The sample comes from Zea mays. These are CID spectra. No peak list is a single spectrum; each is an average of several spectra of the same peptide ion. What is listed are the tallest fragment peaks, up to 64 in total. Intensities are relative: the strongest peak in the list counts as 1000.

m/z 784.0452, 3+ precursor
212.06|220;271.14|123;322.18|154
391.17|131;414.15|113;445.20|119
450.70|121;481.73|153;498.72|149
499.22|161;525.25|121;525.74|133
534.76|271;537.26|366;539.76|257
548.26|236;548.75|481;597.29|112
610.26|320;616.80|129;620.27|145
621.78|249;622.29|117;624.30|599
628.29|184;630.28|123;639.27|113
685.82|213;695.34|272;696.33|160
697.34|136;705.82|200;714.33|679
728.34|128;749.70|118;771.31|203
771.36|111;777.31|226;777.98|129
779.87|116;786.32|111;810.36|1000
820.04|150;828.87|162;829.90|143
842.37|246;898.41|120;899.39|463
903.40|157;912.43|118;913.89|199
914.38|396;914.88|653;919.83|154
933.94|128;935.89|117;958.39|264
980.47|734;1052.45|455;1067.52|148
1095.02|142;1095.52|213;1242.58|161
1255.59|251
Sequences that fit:
1) HFIENSNGPVFQGLDASAGSFR (0.99)
Elemental formula: C104H152N30O33
Matched intensity: 53%
Peak assignments:
212.06|220 [unknown];271.14|123 [unknown];322.18|154 [y2+]
391.17|131 [unknown];414.15|113 [unknown];445.20|119 [unknown]
450.70|121 [unknown];481.73|153 [y10-H2O++];498.72|149 [b9++]
499.22|161 [b9++ isotope];525.25|121 [unknown];525.74|133 [unknown]
534.76|271 [unknown];537.26|366 [y5+];539.76|257 [b10-NH3++]
548.26|236 [b10++];548.75|481 [unknown];597.29|112 [unknown]
610.26|320 [unknown];616.80|129 [unknown];620.27|145 [unknown]
621.78|249 [b11++];622.29|117 [b11++ isotope];624.30|599 [y6+]
628.29|184 [y12++];630.28|123 [unknown];639.27|113 [unknown]
685.82|213 [b12++];695.34|272 [y7+];696.33|160 [unknown]
697.34|136 [unknown];705.82|200 [b13-NH3++];714.33|679 [b13++]
728.34|128 [b6+];749.70|118 [unknown];771.31|203 [unknown]
771.36|111 [unknown];777.31|226 [unknown];777.98|129 [unknown]
779.87|116 [unknown];786.32|111 [unknown];810.36|1000 [y8+]
820.04|150 [unknown];828.87|162 [unknown];829.90|143 [unknown]
842.37|246 [b7+];898.41|120 [b17-H2O++];899.39|463 [b8+]
903.40|157 [y18-H2O++];912.43|118 [y18++];913.89|199 [unknown]
914.38|396 [unknown];914.88|653 [unknown];919.83|154 [unknown]
933.94|128 [b18-H2O++];935.89|117 [unknown];958.39|264 [unknown]
980.47|734 [y10+];1052.45|455 [unknown];1067.52|148 [a10+]
1095.02|142 [unknown];1095.52|213 [b10+];1242.58|161 [b11+]
1255.59|251 [y12+]